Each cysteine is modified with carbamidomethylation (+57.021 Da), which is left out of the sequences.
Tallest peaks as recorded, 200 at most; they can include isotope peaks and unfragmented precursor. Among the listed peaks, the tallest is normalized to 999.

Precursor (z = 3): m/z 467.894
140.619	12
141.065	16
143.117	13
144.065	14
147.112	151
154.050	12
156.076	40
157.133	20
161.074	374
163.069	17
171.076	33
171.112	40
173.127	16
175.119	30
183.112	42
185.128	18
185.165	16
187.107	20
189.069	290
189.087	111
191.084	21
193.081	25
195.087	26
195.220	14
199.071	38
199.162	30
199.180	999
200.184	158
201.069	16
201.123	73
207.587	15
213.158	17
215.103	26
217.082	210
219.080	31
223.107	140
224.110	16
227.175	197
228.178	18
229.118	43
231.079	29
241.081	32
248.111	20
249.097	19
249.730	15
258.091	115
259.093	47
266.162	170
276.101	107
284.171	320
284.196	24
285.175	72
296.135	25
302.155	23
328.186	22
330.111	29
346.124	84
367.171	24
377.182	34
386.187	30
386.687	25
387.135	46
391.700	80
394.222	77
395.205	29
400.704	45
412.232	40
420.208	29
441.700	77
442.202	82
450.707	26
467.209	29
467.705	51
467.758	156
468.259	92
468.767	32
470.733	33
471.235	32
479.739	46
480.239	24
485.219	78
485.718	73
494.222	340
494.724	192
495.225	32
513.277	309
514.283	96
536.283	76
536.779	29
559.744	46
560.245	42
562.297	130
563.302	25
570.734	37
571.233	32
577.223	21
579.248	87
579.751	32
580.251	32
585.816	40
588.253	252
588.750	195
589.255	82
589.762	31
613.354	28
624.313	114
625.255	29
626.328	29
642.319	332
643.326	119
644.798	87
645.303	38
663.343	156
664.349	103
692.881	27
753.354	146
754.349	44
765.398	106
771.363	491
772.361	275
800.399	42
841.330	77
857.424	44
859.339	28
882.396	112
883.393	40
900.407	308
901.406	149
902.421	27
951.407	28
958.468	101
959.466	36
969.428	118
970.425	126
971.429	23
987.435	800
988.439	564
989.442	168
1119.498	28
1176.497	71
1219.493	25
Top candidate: LLGMSEEETQHK (very strong, 99%)
Modifications: none
Explained intensity: 77%
Protein's organism: Bdellovibrio bacteriovorus
Neutral mass: 1400.660 Da
Explained peaks: 143.117 internal LG-CO, 147.112 y(1), 161.074 internal GM-CO, 171.112 internal LG, 189.069 internal GM, 189.087 internal SE-CO, 191.084 internal MS-CO, 199.071 internal SE-H2O, 199.180 a(2), 200.184 a(2) isotope, 201.069 internal MS-H2O, 217.082 internal SE, 219.080 internal MS, 227.175 b(2), 228.178 b(2) isotope, 241.081 internal EE-H2O, 258.091 internal GMS-H2O, 259.093 internal EE, 266.162 y(2)-H2O, 276.101 internal GMS, 284.171 y(2), 284.196 b(3), 285.175 y(2) isotope, 302.155 internal LGM, 346.124 internal SEE, 367.171 internal TQH, 377.182 y(6)-H2O++, 386.187 y(6)++, 386.687 y(6)++ isotope, 394.222 y(3)-H2O, 395.205 y(3)-NH3, 412.232 y(3), 441.700 y(7)-H2O++, 442.202 y(7)-H2O++ isotope, 450.707 y(7)++, 485.219 y(8)-H2O++, 485.718 y(8)-H2O++ isotope, 494.222 y(8)++, 494.724 y(8)++ isotope, 495.225 y(8)++ 2nd isotope, 513.277 y(4), 514.283 y(4) isotope, 559.744 y(9)++, 560.245 y(9)++ isotope, 579.248 y(10)-H2O++, 579.751 y(10)-H2O++ isotope, 580.251 y(10)-H2O++ 2nd isotope, 588.253 y(10)++, 588.750 y(10)++ isotope, 589.255 y(10)++ 2nd isotope, 589.762 y(10)++ 3rd isotope, 624.313 y(5)-H2O, 642.319 y(5), 643.326 y(5) isotope, 644.798 y(11)++, 645.303 y(11)++ isotope, 753.354 y(6)-H2O, 771.363 y(6), 772.361 y(6) isotope, 882.396 y(7)-H2O, 883.393 y(7)-H2O isotope, 900.407 y(7), 901.406 y(7) isotope, 969.428 y(8)-H2O, 970.425 y(8)-NH3, 971.429 y(8)-NH3 isotope, 987.435 y(8), 988.439 y(8) isotope, 989.442 y(8) 2nd isotope
Another precursor seems to contribute: LDVLTGHTATNTR, 3+, precursor 466.92. Ions: 175.119 y(1), 229.118 b(2), 328.186 b(3), 562.297 y(5), 663.343 y(6), 800.399 y(7), 857.424 y(8), 958.468 y(9)

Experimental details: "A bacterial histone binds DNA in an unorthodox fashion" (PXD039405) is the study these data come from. Conditions of this sample: organism: Bdellovibrio bacteriovorus; material: cells; extract: whole cell extract; method: Q Exactive, HCD, 120 min gradient. Enzymatic digestion was performed using trypsin. Dissociation method: HCD.